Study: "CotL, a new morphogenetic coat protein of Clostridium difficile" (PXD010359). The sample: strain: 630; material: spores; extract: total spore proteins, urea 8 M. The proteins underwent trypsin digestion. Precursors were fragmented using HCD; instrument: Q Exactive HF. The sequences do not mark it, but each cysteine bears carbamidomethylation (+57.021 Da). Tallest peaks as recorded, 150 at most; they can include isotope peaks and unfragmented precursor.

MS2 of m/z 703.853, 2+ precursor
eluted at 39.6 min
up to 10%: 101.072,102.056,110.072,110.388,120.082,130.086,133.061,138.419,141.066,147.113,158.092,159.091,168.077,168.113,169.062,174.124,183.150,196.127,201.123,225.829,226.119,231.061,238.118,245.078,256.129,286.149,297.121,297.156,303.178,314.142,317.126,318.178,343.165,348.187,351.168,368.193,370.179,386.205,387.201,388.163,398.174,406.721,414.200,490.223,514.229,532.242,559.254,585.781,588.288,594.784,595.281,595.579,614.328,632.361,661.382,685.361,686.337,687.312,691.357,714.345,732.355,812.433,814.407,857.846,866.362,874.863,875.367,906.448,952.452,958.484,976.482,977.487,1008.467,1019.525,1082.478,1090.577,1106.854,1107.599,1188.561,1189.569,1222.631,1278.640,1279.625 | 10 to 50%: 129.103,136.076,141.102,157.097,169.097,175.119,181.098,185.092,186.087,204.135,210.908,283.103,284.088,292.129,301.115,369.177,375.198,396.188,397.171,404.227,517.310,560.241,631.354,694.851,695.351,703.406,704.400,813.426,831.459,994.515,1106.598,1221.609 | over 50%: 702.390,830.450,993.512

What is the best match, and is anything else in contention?
QGDIYQANLTQR
Confidence: 0.99

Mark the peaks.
[(175.119, "y1"), (303.178, "y2"), (404.227, "y3"), (517.310, "y4"), (631.354, "y5"), (830.450, "y7"), (993.512, "y8"), (1106.598, "y9"), (1278.640, "y11"), (186.087, "b2"), (301.115, "b3"), (414.200, "b4"), (286.149, "y2-NH3"), (387.201, "y3-NH3"), (614.328, "y5-NH3"), (685.361, "y6-NH3"), (812.433, "y7-H2O"), (813.426, "y7-NH3"), (406.721, "y7-H2O²⁺"), (976.482, "y8-NH3"), (168.077, "b2-H2O"), (169.062, "b2-NH3"), (283.103, "b3-H2O"), (284.088, "b3-NH3"), (396.188, "b4-H2O"), (397.171, "b4-NH3"), (559.254, "b5-H2O"), (560.241, "b5-NH3"), (687.312, "b6-H2O"), (101.072, "a1"), (158.092, "a2"), (386.205, "a4"), (694.851, "precursor-H2O²⁺"), (292.129, "internal YQ"), (136.076, "immonium Y"), (398.174, "b4-NH3+i"), (632.361, "y5+i"), (695.351, "precursor-H2O²⁺+i"), (831.459, "y7+i"), (977.487, "y8-NH3+i"), (994.515, "y8+i"), (1107.599, "y9+i")]

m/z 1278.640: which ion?
The ion at m/z 1278.640 is y11, corresponding to the last 11 residues (GDIYQANLTQR), charge 1+.

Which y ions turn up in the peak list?
y1, y2, y3, y4, y5, y7, y8, y9 and y11.

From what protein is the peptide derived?
aminodeoxychorismate synthase (pabB, Q18BW5), residues 201 to 212.